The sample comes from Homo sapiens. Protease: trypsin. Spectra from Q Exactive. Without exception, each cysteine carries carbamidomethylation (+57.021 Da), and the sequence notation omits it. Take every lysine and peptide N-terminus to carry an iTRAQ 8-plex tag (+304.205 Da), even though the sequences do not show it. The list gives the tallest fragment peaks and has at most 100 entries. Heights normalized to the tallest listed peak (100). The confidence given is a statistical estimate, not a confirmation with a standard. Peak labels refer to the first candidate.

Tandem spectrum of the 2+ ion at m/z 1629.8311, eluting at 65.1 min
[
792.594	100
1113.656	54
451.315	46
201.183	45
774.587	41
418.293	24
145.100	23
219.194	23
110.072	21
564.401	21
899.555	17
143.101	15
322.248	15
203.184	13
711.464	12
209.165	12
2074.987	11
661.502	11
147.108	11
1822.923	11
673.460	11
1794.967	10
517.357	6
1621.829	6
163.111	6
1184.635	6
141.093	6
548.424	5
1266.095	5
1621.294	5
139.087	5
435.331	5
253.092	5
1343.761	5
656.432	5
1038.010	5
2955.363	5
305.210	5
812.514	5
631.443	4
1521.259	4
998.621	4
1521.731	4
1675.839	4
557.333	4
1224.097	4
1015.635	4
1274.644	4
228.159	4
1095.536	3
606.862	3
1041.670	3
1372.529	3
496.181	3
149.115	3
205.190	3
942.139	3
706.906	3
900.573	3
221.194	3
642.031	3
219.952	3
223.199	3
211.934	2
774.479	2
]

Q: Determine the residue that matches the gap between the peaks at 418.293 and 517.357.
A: With a residue mass of 99.068, valine (V) matches the gap of 99.064.

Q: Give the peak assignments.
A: y1 451.315 | y2 564.401 | y3 711.464 | y4 812.514 | y7 1184.635 | b1 418.293 | b2 517.357 | b3 673.460 | b5 899.555 | b6 998.621 | b7 1113.656 | b9 1343.761 | b13 1822.923 | b15 2074.987 | b15^2+ 1038.010 | b3-17 656.432 | b19-17^2+ 1266.095 | prec-17^2+ 1621.294 | immonium H 110.072 | intact tag 305.210

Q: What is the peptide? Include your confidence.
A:
1) LVRPEVDVMCTAFHDNEETFLK, probability 0.99

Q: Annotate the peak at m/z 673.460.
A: m/z 673.460 is labelled b3, which refers to the first 3 residues (LVR), charge 1+.

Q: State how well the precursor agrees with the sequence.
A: Since the calculated m/z is 1629.8410, the error works out to -6.1 ppm.

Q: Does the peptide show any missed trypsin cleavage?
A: None were missed.